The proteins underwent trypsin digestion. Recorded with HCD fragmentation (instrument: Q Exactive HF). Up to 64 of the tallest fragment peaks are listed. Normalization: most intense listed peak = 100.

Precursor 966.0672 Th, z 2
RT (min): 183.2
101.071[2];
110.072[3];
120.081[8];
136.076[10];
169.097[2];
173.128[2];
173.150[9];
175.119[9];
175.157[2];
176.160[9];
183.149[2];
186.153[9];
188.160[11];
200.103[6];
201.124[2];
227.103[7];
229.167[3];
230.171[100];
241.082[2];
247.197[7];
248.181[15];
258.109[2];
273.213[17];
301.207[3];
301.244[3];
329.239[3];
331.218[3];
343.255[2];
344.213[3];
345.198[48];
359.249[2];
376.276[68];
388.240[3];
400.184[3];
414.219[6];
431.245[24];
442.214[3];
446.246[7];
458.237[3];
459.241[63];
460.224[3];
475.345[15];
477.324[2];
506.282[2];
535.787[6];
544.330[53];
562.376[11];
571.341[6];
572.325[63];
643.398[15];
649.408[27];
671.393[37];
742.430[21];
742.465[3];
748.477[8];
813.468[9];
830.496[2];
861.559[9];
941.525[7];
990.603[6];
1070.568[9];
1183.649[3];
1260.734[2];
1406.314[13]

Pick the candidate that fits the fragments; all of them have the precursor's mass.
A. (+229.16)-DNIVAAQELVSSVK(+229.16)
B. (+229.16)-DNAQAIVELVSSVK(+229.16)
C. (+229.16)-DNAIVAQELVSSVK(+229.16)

A
Matched b and y fragment ions: 17 for A, 12 for B and 14 for C.

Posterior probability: 0.99
Marked peaks: 101.07 imm Q; 200.10 int AQ; 230.17 intact tag; 258.11 int QE; 345.20 b(1); 359.25 y(1)-NH3; 376.28 y(1); 400.18 int AAQE; 431.25 a(2); 442.21 b(2)-NH3; 459.24 b(2); 475.35 y(2); 544.33 a(3); 562.38 y(3); 572.33 b(3); 643.40 a(4); 649.41 y(4); 671.39 b(4); 742.43 b(5); 748.48 y(5); 813.47 b(6); 861.56 y(6); 941.53 b(7); 990.60 y(7); 1070.57 b(8); 1183.65 b(9); 1260.73 y(10)